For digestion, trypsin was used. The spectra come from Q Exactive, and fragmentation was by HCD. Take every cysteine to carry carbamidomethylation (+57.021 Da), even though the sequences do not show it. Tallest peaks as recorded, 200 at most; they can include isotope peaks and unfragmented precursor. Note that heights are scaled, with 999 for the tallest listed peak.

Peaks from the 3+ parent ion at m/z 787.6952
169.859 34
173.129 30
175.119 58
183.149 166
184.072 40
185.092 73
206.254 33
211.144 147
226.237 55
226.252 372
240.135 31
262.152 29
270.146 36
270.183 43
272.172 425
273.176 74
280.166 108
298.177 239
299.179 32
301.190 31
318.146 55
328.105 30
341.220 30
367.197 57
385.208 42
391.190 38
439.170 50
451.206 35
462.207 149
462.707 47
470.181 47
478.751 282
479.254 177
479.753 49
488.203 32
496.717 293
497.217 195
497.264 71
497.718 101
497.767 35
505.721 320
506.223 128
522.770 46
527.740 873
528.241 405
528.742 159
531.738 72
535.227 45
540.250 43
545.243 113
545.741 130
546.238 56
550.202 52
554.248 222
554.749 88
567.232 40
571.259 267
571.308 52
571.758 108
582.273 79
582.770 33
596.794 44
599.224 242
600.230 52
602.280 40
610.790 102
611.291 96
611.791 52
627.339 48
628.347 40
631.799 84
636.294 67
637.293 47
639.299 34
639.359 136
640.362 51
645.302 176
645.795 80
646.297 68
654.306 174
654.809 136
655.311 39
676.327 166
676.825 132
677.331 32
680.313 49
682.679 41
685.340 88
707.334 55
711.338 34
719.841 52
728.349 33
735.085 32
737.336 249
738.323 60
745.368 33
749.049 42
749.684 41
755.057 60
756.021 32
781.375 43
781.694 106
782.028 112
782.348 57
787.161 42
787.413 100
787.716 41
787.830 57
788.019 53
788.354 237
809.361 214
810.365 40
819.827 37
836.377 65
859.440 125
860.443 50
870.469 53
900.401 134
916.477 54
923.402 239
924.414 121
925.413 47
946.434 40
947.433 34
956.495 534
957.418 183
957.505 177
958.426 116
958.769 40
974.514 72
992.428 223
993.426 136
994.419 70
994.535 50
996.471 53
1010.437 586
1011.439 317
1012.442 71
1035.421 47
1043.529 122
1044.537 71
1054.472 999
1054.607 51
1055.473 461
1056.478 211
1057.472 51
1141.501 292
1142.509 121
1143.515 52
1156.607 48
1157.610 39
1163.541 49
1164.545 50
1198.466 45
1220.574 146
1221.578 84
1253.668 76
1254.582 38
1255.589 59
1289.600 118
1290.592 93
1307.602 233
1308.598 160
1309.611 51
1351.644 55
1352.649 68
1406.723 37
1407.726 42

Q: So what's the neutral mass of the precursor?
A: 2360.064 Da, which is the difference m/z − 1.00728 multiplied by 3.

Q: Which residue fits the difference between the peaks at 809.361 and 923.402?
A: Peak-to-peak difference 114.041; matches asparagine (N), residue mass 114.043.

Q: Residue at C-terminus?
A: Arginine, i.e. R.

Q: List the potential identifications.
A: M(+15.99)ANHEPLNSPLSPGYGLQS(+79.97)PR
Certainty: 99%

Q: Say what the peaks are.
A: [(175.119, "y1"), (272.172, "y2"), (439.170, "y3"), (567.232, "y4"), (680.313, "y5"), (737.336, "y6"), (900.401, "y7"), (957.418, "y8"), (1054.472, "y9"), (527.740, "y9++"), (1141.501, "y10"), (571.259, "y10++"), (1254.582, "y11"), (1351.644, "y12"), (676.327, "y12++"), (719.841, "y13++"), (470.181, "b4"), (599.224, "b5"), (809.361, "b7"), (923.402, "b8"), (462.207, "b8++"), (1010.437, "b9"), (505.721, "b9++"), (554.248, "b10++"), (1220.574, "b11"), (610.790, "b11++"), (1307.602, "b12"), (654.306, "b12++"), (550.202, "y4-NH3"), (639.359, "y6-H3PO4"), (859.440, "y8-H3PO4"), (956.495, "y9-H3PO4"), (478.751, "y9-H3PO4++"), (1043.529, "y10-H3PO4"), (1156.607, "y11-H3PO4"), (1253.668, "y12-H3PO4"), (627.339, "y12-H3PO4++"), (535.227, "b5-CH4SO"), (745.368, "b7-CH4SO"), (946.434, "b9-CH4SO"), (992.428, "b9-H2O"), (496.717, "b9-H2O++"), (545.243, "b10-H2O++"), (545.741, "b10-NH3++"), (602.280, "b11-NH3++"), (1289.600, "b12-H2O"), (645.302, "b12-H2O++"), (645.795, "b12-NH3++"), (996.471, "b19-H3PO4++"), (781.694, "precursor-H2O+++"), (183.149, "int(PL-CO)"), (185.092, "int(SP)"), (211.144, "int(PL)"), (280.166, "int(SPL-H2O)"), (298.177, "int(SPL)"), (318.146, "int(PGY)"), (385.208, "int(SPLS)"), (273.176, "y2 isotope"), (299.179, "int(SPL) isotope"), (462.707, "b8++ isotope"), (479.254, "y9-H3PO4++ isotope"), (479.753, "y9-H3PO4++ 2nd isotope"), (497.217, "b9-H2O++ isotope"), (497.718, "b9-H2O++ 2nd isotope"), (506.223, "b9++ isotope"), (528.241, "y9++ isotope"), (528.742, "y9++ 2nd isotope"), (546.238, "b10-NH3++ isotope"), (554.749, "b10++ isotope"), (571.758, "y10++ isotope"), (600.230, "b5 isotope"), (611.291, "b11++ isotope"), (611.791, "b11++ 2nd isotope"), (640.362, "y6-H3PO4 isotope"), (646.297, "b12-NH3++ isotope"), (654.809, "b12++ isotope"), (655.311, "b12++ 2nd isotope"), (676.825, "y12++ isotope"), (677.331, "y12++ 2nd isotope"), (782.028, "precursor-H2O+++ isotope"), (810.365, "b7 isotope"), (860.443, "y8-H3PO4 isotope"), (947.433, "b9-CH4SO isotope"), (957.505, "y9-H3PO4 isotope"), (958.426, "y8 isotope"), (993.426, "b9-H2O isotope"), (1011.439, "b9 isotope"), (1012.442, "b9 2nd isotope"), (1044.537, "y10-H3PO4 isotope"), (1055.473, "y9 isotope"), (1056.478, "y9 2nd isotope"), (1142.509, "y10 isotope"), (1143.515, "y10 2nd isotope"), (1157.610, "y11-H3PO4 isotope"), (1221.578, "b11 isotope"), (1255.589, "y11 isotope"), (1308.598, "b12 isotope"), (1309.611, "b12 2nd isotope"), (1352.649, "y12 isotope")]

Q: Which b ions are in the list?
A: b4, b5, b7, b8, b9, b10, b11 and b12.